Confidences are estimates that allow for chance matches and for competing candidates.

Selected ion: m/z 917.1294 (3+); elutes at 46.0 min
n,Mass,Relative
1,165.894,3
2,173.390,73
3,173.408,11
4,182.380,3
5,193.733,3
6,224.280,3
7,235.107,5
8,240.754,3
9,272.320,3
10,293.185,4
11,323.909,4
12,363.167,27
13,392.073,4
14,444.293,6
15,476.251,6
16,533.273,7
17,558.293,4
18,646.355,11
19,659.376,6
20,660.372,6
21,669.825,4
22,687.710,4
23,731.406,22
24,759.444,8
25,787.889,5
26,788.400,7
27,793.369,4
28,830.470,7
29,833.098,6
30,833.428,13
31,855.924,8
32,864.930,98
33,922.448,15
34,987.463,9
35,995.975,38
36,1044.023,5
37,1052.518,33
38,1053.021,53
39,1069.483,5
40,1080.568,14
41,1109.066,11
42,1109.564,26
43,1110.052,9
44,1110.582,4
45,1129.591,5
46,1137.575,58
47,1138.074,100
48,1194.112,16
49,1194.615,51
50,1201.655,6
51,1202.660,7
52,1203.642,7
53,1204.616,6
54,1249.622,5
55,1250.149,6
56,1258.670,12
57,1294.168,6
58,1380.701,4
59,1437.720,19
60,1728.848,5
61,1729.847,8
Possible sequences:
1) YAQLGLLFDPGHGWNYSVATDVLGR: high
Modified residues: none
Formula: C127H185N33O36
Error: +0.1 ppm
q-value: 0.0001
Precursor neutral mass: 2748.366 Da
Stretches of unproven order: Y1-A2, P10-G11, Y16-S17, T20-D21, V22-R25
What each peak is: y4 (444.293), y6 (660.372), y7 (731.406), y8 (830.470), y10 (1080.568), y11 (1194.615), y12 (1380.701), y13 (1437.720), y14++ (787.889), y16 (1728.848), y16++ (864.930), y17++ (922.448), y18++ (995.975), y19++ (1052.518), y20++ (1109.066), y21++ (1137.575), y22++ (1194.112), b2 (235.107), b3 (363.167), b4 (476.251), b5 (533.273), b6 (646.355), b7 (759.444), y16-H2O++ (855.924), y18-NH3++ (987.463), y23-NH3++ (1249.622), y19++ isotope (1053.021), y20++ isotope (1109.564), y21++ isotope (1138.074), y16 isotope (1729.847)

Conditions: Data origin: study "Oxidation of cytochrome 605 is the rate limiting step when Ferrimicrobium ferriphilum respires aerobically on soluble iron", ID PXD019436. Sample source (organism): Ferrimicrobium acidiphilum DSM 19497. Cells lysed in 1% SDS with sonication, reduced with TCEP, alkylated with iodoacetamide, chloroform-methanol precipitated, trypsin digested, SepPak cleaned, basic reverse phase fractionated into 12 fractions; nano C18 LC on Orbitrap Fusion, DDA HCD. Conditions of this sample: run type: fraction series; strain: DSM 19497; material: cells; fraction: basic reverse phase fraction 05. The proteins underwent trypsin digestion. Mass spectrometer Orbitrap Fusion, fragmentation HCD.